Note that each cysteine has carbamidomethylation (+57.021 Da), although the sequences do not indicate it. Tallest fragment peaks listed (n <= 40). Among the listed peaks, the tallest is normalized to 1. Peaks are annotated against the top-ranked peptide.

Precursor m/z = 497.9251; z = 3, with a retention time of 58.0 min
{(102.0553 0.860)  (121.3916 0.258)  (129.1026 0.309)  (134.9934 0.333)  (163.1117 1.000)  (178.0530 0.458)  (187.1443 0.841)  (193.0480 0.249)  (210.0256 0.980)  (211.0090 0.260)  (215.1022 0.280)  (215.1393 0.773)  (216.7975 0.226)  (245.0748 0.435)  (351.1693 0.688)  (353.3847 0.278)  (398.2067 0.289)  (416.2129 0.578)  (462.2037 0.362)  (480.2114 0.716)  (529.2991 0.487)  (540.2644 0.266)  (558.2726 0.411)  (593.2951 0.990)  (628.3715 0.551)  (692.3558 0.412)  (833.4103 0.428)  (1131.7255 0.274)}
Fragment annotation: 351.1693 = y3 +GM(+15.99)K; 480.2114 = y4 +E; 593.2951 = y5 +I; 692.3558 = y6 +V; 215.1393 = b2 +TL; 558.2726 = b5 +VDE; 129.1026 = y1-H2O; 416.2129 = y4-CH4SO; 462.2037 = y4-H2O; 529.2991 = y5-CH4SO; 540.2644 = b5-H2O; 187.1443 = a2; 102.0553 = immonium E
Sequence: TLVDELEVIEGM(+15.99)K
Estimated confidence: secure
Elemental formula: C64H110N14O24S
Mass error: -0.2 ppm
Intensity explained: 55%
Bonds covered: 6 of 12
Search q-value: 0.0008
Order taken from the database: T1-L2, V3-E5, L6-E7, G11-K13

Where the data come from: Digest: trypsin. Precursors were fragmented using HCD; instrument: Q Exactive.